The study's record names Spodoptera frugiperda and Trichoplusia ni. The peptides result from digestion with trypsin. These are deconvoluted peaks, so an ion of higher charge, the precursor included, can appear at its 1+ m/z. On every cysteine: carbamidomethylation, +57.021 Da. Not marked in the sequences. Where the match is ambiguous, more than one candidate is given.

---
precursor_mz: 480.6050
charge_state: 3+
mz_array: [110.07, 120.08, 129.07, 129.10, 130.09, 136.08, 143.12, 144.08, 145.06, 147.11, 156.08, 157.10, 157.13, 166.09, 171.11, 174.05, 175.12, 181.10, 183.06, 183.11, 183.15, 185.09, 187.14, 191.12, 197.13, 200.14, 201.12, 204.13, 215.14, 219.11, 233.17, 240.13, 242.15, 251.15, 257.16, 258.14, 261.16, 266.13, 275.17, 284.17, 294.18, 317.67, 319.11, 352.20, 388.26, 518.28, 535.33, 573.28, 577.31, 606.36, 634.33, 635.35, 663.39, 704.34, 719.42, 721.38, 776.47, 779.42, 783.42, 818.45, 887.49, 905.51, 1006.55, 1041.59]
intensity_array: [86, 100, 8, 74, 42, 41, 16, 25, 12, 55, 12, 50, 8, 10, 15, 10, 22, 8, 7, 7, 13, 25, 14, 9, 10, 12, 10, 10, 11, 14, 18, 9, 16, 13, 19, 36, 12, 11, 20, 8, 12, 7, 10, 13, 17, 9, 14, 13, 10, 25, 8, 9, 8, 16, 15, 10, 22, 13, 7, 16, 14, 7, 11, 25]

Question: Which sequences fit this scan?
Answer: SPTLHQGIAFLQK (high)

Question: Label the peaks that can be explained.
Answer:
m/z 120.08: imm F
m/z 110.07: imm H
m/z 129.10: y(1)-H2O
m/z 147.11: y(1)
m/z 157.10: a(2)
m/z 130.09: y(1)-NH3
m/z 258.14: a(3)
m/z 606.36: y(5)
m/z 1041.59: y(9)
m/z 185.09: b(2)
m/z 776.47: y(7)
m/z 275.17: y(2)
m/z 257.16: y(2)-H2O
m/z 233.17: FL-CO internal
m/z 388.26: y(3)
m/z 704.34: b(7)-NH3
m/z 242.15: LQ internal
m/z 143.12: GI-CO internal
m/z 171.11: GI internal
m/z 535.33: y(4)
m/z 187.14: TL-CO internal
m/z 219.11: AF internal
m/z 887.49: y(8)-NH3
m/z 352.20: TLH internal
m/z 251.15: LH internal
m/z 261.16: FL internal
m/z 266.13: HQ internal
m/z 215.14: TL internal
m/z 577.31: PTLHQ internal
m/z 197.13: TL-H2O internal
m/z 191.12: AF-CO internal
m/z 634.33: PTLHQG internal

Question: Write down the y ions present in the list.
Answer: y1, y2, y3, y4, y5, y7 and y9.